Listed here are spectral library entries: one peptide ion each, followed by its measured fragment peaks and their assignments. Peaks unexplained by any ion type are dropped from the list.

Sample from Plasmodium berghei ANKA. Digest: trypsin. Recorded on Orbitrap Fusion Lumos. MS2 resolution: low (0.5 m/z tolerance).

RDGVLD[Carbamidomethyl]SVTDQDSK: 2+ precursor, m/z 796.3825
147.13	22	y1
216.20	15	y2-H2O
234.19	70	y2
244.16	14	a2
255.17	16	b2-NH3
272.20	14	b2
331.14	8	y3-H2O
349.16	20	y3
428.22	13	b4
459.16	11	y4-H2O
460.17	22	y4-NH3
477.25	14	y4
513.29	10	a5
541.27	16	b5
574.27	7	y5-H2O
592.24	13	y5
693.33	16	y6
713.36	21	b6
723.28	11	b13²⁺
772.36	13	a7
782.38	9	b7-H2O
787.58	31	prec-H2O²⁺
800.37	28	b7
879.32	9	y8
899.42	29	b8
900.38	8	b8+i
972.48	13	a9
1000.47	19	b9
1001.38	8	b9+i
1098.47	15	b10-NH3
1115.51	100	b10
1116.49	21	b10+i
1243.57	14	b11
1341.59	12	b12-NH3
1358.62	81	b12
1359.59	18	b12+i
1445.61	12	b13
Certainty: fairly confident